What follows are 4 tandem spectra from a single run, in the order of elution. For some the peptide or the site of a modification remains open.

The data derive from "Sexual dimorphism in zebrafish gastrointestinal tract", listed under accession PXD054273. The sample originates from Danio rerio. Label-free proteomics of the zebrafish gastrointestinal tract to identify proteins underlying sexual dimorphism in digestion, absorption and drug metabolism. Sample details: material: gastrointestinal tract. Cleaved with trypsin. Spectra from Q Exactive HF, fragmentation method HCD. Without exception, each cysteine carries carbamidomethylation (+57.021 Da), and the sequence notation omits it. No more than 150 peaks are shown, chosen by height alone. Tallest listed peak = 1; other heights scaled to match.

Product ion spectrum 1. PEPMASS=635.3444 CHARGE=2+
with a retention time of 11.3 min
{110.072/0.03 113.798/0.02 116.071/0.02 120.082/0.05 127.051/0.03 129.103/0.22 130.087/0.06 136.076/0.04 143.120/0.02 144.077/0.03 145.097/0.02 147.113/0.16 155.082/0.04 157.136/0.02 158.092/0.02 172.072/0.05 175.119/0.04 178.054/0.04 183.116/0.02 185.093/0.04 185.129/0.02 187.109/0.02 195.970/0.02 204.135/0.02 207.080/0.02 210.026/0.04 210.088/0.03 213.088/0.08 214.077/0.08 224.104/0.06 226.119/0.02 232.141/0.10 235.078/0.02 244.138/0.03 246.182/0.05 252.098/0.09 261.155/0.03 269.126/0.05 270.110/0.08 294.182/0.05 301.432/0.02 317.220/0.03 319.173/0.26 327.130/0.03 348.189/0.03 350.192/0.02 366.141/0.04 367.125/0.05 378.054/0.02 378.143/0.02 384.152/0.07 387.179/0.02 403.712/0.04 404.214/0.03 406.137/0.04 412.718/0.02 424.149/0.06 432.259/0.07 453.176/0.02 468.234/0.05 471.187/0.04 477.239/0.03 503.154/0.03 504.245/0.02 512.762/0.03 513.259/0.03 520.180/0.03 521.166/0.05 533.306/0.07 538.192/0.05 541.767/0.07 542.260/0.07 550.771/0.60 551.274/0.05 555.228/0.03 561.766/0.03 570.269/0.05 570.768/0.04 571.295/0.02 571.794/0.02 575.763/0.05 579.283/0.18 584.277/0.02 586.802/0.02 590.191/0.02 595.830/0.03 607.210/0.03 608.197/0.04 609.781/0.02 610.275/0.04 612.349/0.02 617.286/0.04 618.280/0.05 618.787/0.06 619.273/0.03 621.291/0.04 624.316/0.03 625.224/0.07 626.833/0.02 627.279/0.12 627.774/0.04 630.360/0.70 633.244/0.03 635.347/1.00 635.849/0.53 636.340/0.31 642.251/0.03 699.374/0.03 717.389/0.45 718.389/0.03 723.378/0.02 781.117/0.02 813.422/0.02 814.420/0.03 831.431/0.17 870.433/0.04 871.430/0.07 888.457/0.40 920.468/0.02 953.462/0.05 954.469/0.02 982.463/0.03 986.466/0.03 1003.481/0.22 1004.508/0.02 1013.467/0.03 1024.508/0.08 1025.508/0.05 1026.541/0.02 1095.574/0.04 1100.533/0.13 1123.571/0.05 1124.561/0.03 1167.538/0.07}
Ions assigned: 147.113 (y1 +K), 246.182 (y2 +V), 317.220 (y3 +A), 1026.541 (y10), 244.138 (b2 +RS), 624.316 (b6), 723.378 (b7 +V), 412.718 (b8^2 +T), 953.462 (b9 +E), 477.239 (b9^2), 1024.508 (b10 +A), 512.762 (b10^2), 1123.571 (b11 +V), 129.103 (y1-H2O), 130.087 (y1-NH3), 814.420 (y8-H2O), 1095.574 (y11-H2O), 403.712 (b8-H2O^2), 468.234 (b9-H2O^2), 504.245 (b10-NH3^2), 626.833 (p-NH3^2), 635.347 (p^2), 404.214 (b8-H2O^2 iso1), 513.259 (b10^2 iso1), 635.849 (p^2 iso1), 954.469 (b9 iso1), 1025.508 (b10 iso1)
Best match: RSPPGEVTEAVK, leaning, 65%

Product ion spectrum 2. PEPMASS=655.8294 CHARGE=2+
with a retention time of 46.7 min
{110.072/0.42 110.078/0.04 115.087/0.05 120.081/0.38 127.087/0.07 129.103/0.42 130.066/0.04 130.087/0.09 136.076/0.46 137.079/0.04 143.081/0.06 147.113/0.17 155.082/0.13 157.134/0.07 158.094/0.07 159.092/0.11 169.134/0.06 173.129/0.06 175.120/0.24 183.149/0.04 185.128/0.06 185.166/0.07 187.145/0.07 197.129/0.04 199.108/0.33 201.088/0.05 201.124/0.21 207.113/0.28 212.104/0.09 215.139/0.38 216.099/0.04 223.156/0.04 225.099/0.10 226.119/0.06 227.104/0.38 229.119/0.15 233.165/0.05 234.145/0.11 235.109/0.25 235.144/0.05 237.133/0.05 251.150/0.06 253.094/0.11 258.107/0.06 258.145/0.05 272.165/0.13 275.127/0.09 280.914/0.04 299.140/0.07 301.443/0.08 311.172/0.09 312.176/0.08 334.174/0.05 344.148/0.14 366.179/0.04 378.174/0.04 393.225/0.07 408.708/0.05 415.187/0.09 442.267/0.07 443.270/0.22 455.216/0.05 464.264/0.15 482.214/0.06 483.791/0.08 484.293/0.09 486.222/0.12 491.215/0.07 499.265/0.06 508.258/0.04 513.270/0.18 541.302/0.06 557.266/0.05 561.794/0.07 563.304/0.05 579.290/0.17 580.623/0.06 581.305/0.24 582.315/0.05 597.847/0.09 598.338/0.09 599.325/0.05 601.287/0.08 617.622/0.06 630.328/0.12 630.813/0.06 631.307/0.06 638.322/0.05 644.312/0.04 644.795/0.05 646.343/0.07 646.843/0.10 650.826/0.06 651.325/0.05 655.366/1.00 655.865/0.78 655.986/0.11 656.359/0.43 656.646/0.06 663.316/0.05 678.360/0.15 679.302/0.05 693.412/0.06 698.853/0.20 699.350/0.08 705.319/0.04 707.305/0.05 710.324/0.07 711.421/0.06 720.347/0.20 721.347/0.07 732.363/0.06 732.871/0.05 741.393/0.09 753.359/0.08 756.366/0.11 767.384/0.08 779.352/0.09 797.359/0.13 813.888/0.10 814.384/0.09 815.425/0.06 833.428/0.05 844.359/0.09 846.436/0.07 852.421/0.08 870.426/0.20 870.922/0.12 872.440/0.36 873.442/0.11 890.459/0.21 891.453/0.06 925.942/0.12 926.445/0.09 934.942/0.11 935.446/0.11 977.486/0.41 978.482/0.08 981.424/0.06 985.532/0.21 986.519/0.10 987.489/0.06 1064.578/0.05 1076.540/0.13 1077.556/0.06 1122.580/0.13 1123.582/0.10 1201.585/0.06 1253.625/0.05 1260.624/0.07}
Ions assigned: 175.120 (y1 +R), 720.347 (y6), 833.428 (y7 +L), 890.459 (y8 +G), 977.486 (y9 +S), 235.109 (b2 +SF), 334.174 (b3 +V), 158.094 (y1-NH3), 815.425 (y7-H2O), 408.708 (y7-NH3^2), 872.440 (y8-H2O), 630.328 (b7-H2O), 207.113 (a2), 258.145 (int(SGL)), 120.081 (immonium F), 721.347 (y6 iso1), 873.442 (y8-H2O iso1), 978.482 (y9 iso1)
Best match: SFVSGLGCNTIR, fairly confident, 85%
Formula: C55H91N17O18S | Calculated monoisotopic mass: 1309.6449 Da | Bond coverage: 6 of 11 | Cleavage: one end was not made by the enzyme | Residues the ladder does not order: S1-F2, G7-I11

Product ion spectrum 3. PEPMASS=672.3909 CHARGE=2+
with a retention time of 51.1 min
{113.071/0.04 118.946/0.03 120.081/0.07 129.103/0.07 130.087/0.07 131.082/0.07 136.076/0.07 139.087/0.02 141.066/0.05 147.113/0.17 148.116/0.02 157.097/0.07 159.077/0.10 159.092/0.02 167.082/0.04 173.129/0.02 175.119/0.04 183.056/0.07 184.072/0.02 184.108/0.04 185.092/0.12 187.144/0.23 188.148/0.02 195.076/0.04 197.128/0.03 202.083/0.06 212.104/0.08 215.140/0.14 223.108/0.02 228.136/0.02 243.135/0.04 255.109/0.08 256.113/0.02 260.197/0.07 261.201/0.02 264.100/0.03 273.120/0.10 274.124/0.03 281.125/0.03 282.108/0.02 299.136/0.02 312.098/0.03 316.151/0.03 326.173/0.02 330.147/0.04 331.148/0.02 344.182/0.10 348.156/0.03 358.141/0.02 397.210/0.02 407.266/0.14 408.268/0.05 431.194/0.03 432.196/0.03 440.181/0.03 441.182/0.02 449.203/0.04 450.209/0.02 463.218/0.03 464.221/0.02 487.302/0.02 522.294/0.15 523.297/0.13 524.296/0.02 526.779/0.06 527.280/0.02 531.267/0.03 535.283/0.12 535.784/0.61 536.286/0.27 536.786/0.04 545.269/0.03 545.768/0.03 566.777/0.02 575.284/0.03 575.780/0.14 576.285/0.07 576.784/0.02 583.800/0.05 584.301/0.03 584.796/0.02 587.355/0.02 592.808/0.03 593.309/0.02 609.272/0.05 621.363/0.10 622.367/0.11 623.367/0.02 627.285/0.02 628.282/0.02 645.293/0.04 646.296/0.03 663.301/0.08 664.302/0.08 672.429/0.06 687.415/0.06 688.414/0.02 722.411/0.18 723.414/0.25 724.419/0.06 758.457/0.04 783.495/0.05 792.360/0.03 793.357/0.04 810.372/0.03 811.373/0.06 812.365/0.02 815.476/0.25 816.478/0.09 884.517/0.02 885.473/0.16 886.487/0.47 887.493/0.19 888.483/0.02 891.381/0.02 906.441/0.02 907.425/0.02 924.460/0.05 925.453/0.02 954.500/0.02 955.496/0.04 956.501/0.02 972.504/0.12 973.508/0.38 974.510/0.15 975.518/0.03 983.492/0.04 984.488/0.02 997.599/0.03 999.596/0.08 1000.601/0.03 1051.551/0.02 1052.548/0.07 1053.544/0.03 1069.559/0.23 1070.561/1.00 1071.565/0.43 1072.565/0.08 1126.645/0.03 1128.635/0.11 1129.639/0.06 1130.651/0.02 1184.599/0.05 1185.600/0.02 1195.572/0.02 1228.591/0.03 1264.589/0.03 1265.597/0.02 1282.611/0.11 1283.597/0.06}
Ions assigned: 175.119 (y1 +R), 487.302 (y4 +QAI), 687.415 (y6 +TV), 758.457 (y7 +A), 815.476 (y8 +G), 999.596 (y10 +LA), 1128.635 (y11 +E), 621.363 (y12^2 +I), 215.140 (b2 +TI), 344.182 (b3 +E), 197.128 (b2-H2O), 326.173 (b3-H2O), 187.144 (a2), 188.148 (a2 iso1), 688.414 (y6 iso1), 816.478 (y8 iso1), 1000.601 (y10 iso1), 1129.639 (y11 iso1), 1130.651 (y11 iso2)
Best match: TIELAGATVQAIR via the M+1 peak, fairly confident, 90%
Formula: C58H103N17O19 | Calculated monoisotopic mass: 1341.7616 Da | Bond coverage: 8 of 12 | Residues the ladder does not order: L4-A5, T8-V9, Q10-I12

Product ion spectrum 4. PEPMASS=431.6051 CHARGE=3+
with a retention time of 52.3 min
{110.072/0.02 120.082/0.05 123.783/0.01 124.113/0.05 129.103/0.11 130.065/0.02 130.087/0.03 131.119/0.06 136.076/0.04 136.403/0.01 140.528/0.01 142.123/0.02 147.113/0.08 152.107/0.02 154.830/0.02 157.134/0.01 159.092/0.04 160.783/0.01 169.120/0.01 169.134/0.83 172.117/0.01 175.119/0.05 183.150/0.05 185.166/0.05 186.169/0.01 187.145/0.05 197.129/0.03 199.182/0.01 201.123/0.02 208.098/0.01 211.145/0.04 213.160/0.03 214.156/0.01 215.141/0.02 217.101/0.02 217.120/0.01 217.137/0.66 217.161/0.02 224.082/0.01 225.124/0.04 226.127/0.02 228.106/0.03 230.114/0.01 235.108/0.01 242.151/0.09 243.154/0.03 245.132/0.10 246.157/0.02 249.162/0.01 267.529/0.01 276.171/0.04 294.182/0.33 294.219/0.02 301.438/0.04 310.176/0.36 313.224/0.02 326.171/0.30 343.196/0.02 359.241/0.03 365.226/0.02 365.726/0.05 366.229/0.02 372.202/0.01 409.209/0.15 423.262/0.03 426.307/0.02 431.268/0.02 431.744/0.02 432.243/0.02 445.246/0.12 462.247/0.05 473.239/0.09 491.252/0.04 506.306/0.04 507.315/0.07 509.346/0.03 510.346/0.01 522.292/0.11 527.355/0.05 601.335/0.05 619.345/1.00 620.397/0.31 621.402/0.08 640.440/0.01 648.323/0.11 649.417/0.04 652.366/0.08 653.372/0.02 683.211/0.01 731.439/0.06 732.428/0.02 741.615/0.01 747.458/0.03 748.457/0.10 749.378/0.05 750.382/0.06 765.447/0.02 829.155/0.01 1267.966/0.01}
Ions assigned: 147.113 (y1 +K), 310.176 (y2 +Y), 423.262 (y3 +L), 652.366 (y5 +TQ), 765.447 (y6 +L), 313.224 (b3 +KAI), 426.307 (b4 +L), 527.355 (b5 +T), 640.440 (b6 +L), 129.103 (y1-H2O), 130.087 (y1-NH3), 509.346 (b5-H2O), 431.268 (p^3), 136.076 (immonium Y), 510.346 (b5-H2O iso1), 653.372 (y5 iso1)
Best match: KAILTLTQLYK via the M+1 peak, fairly confident, 90%
Formula: C61H106N14O16 | Calculated monoisotopic mass: 1290.7911 Da | Bond coverage: 7 of 10 | Residues the ladder does not order: K1-I3, T7-Q8